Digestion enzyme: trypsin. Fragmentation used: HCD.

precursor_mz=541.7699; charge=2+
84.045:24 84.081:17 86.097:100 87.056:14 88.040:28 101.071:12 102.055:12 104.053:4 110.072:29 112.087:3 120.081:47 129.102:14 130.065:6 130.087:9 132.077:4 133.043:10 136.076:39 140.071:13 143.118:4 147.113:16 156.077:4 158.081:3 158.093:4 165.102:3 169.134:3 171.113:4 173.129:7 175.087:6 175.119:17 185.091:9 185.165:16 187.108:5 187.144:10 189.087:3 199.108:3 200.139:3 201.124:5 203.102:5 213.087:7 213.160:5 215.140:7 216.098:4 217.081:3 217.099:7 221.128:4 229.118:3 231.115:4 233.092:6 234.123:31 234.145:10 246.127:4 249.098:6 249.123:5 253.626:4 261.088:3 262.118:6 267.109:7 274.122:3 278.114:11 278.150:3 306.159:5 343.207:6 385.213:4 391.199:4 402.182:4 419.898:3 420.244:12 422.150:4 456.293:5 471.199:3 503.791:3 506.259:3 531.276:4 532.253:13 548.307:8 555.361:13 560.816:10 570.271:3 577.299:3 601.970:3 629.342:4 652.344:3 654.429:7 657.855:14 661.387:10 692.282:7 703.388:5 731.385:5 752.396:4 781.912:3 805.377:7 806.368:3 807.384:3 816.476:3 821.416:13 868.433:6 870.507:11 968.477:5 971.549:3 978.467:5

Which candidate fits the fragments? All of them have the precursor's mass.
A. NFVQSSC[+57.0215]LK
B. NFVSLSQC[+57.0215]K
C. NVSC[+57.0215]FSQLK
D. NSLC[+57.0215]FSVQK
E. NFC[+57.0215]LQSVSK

NFC[+57.0215]LQSVSK, listed as E. b and y ions matched to peaks: 4 for A, 4 for B, 2 for C, 2 for D and 9 for E.

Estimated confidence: 99%
Marked peaks: 147.113 is y1; 234.145 is y2; 420.244 is y4; 548.307 is y5; 661.387 is y6; 821.416 is y7; 968.477 is y8; 262.118 is b2; 422.150 is b3; 129.102 is y1-H2O; 130.087 is y1-NH3; 531.276 is y5-NH3; 87.056 is a1; 234.123 is a2; 402.182 is internal C[+57.0215]LQ; 84.045 is Imm-Q-NH3; 84.081 is Imm-K-NH3; 86.097 is Imm-L/I; 101.071 is Imm-Q; 120.081 is Imm-F; 133.043 is Imm-C(cam)